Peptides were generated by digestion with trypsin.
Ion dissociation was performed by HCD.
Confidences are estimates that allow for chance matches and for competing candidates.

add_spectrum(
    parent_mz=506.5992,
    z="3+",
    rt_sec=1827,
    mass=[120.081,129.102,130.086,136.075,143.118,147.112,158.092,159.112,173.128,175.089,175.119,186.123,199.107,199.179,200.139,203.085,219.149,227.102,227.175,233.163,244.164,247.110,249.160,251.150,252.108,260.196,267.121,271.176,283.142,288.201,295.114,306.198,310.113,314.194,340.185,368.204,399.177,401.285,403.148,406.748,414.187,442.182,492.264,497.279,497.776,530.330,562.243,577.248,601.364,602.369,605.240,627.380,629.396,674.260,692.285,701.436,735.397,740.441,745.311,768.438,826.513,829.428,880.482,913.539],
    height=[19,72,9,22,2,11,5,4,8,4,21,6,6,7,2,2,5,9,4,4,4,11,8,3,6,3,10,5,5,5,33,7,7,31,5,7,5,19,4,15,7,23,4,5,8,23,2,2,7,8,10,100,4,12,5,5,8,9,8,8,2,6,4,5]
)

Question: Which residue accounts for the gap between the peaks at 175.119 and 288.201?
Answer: The observed gap, 113.082, agrees with the residue mass of leucine or isoleucine (L/I), 113.084.

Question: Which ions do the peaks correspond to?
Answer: 175.119 (y1); 288.201 (y2); 401.285 (y3); 530.330 (y4); 627.380 (y5); 314.194 (y5 2+); 826.513 (y7); 913.539 (y8); 295.114 (b3); 442.182 (b4); 605.240 (b5); 158.092 (y1-NH3); 271.176 (y2-NH3); 674.260 (b6-H2O); 267.121 (a3); 414.187 (a4); 577.248 (a5); 199.107 (internal-PE-CO); 199.179 (internal-IL-CO); 200.139 (internal-AK); 227.102 (internal-PE); 227.175 (internal-IL); 340.185 (internal-PEI); 120.081 (Imm-F); 136.075 (Imm-Y)

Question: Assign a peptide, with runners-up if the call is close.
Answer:
  (+43.01)-GGHFYSAKPEILR (confidence 0.99)

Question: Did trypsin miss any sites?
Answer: None present.

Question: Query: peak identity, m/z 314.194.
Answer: m/z 314.194 corresponds to y5 2+, i.e. the last 5 residues (PEILR), charge 2+.

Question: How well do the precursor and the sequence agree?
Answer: The mass error is -1.9 ppm, as the calculated m/z is 506.6002.

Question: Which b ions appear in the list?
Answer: b3, b4 and b5.